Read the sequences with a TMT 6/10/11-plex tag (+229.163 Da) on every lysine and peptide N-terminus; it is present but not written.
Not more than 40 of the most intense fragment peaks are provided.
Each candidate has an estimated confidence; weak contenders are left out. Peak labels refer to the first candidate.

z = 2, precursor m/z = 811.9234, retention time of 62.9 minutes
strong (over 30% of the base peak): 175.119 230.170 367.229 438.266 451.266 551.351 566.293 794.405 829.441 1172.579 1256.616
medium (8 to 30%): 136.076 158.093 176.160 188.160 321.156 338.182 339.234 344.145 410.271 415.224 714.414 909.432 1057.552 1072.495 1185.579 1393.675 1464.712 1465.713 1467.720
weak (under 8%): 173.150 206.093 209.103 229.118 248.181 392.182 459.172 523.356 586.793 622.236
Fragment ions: 230.170 tag ion, 451.266 y3, 566.293 y4, 794.405 y6, 367.229 b1, 438.266 b2, 175.119 y1, 829.441 b5, 551.351 b3, 1172.579 b8, 1256.616 y10, 339.234 a1, 321.156 y2-NH3, 1072.495 y8, 136.076 Y immonium, 1185.579 y9, 415.224 b5 2+, 344.145 int DLD, 1057.552 b7, 714.414 b4, 338.182 y2, 909.432 y7, 410.271 a2, 158.093 y1-NH3, 586.793 b8 2+, 523.356 a3, 229.118 int DL, 459.172 int DLDD, 392.182 int IYD
Suggested sequence: HAIYDLDDIYR, secure
PTMs: only the fixed ones | Formula: C71[13C]4H112N17[15N]O22 | Precursor error: +1.2 ppm | Explained intensity: 87% | Bonds covered: 9 of 10 | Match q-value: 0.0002

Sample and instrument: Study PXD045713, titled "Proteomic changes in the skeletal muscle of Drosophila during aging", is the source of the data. Sample species: Drosophila melanogaster. Experimental condition: run type: fraction series; strain: w1118; material: thorax (skeletal muscle), male; mixed conditions: age 1 week and 8 weeks; fraction: 13. Proteolysis was carried out with trypsin. MS/MS on Orbitrap Fusion, fragmentation by HCD.